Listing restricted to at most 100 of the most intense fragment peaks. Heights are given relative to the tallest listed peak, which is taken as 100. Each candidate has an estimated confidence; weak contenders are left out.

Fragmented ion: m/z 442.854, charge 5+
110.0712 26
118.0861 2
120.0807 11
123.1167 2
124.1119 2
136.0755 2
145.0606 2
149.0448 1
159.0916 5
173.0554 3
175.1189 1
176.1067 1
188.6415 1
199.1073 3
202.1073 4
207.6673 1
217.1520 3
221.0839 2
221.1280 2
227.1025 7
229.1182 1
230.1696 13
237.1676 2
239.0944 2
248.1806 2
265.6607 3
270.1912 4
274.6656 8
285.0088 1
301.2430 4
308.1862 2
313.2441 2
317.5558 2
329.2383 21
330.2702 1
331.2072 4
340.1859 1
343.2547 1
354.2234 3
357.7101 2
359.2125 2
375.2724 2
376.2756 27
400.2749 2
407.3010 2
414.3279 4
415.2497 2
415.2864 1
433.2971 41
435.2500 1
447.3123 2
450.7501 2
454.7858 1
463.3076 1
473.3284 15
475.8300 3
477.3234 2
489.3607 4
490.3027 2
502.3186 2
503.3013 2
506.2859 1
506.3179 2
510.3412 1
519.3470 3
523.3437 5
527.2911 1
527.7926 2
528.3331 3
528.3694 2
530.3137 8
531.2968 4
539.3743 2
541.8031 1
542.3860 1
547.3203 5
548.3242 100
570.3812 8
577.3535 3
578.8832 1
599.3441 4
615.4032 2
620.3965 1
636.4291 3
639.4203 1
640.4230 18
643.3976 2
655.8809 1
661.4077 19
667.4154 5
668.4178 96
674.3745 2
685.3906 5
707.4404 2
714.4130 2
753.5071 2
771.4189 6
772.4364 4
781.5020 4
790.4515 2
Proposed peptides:
  [TMT6plex]-YLAHWLSMAHRPAAK[TMT6plex]	good, 90%
PTMs: a TMT 6/10/11-plex tag on the N-terminus and a TMT 6/10/11-plex tag on K15
Molecular formula: C97[13C]8H162N26[15N]2O22S
Calculated mass: 2209.2348 Da
Cleavages seen: 10 of 14
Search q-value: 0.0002
Protein match: Phosphoenolpyruvate carboxykinase, cytosolic [GTP] (Pck1, Q9Z2V4)
Residues: 493-507
Organism: Mus musculus
Observed mass: 2209.234 Da
Residues whose order the peaks leave open: Y1-L2, S7-M8, H10-R11, P12-A13
Assignments: 376.28 (y1), 110.07 (imm(H)), 230.17 (intact tag), 159.09 (imm(W)), 599.34 (y9^2+), 577.35 (b3), 714.41 (b4), 490.30 (y7^2+), 447.31 (y2), 506.32 (b2), 615.40 (y4), 136.08 (imm(Y)), 357.71 (b4^2+), 450.75 (b5^2+), 454.79 (y6^2+), 188.64 (y1^2+), 655.88 (y10^2+), 541.80 (b7-H2O^2+)

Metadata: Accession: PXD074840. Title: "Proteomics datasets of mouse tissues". Species: Mus musculus. Conditions of this sample: strain: C57BL/6N; sex: male and female mixed in TMT set. Peptides were produced with trypsin as the protease. The spectra come from Orbitrap Exploris 240, and fragmentation was by HCD.